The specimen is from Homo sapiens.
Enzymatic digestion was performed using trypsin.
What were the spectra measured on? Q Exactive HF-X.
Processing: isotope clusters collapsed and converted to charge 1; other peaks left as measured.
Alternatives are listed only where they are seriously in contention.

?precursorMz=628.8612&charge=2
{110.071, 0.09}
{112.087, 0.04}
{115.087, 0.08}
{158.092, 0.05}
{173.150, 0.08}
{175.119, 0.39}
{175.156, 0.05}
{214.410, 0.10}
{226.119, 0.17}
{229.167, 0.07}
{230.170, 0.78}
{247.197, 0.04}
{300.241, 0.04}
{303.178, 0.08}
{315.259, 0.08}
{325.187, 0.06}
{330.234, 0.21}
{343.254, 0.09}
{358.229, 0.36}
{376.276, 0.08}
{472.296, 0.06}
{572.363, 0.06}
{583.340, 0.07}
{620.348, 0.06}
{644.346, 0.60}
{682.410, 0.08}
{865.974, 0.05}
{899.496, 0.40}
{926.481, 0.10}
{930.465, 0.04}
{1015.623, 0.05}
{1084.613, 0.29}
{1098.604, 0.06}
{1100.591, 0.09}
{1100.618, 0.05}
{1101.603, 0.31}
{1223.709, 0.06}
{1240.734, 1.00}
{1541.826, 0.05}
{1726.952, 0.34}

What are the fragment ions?
175.119: y1 +R, 899.496: y8, 358.229: b1 +(+229.16)-Q, 583.340: b3 +PQ, 682.410: b4 +V, 158.092: y1-NH3, 330.234: a1, 620.348: p-NH3++, 325.187: internal PQV, 112.087: Imm-R-NH3, 230.170: tag ion

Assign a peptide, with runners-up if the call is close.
{"(+229.16)-QPQVLGTER": 0.99}

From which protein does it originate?
Apolipoprotein B receptor (APOBR, Q0VD83), residues 427 to 435.

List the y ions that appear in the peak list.
y1 and y8.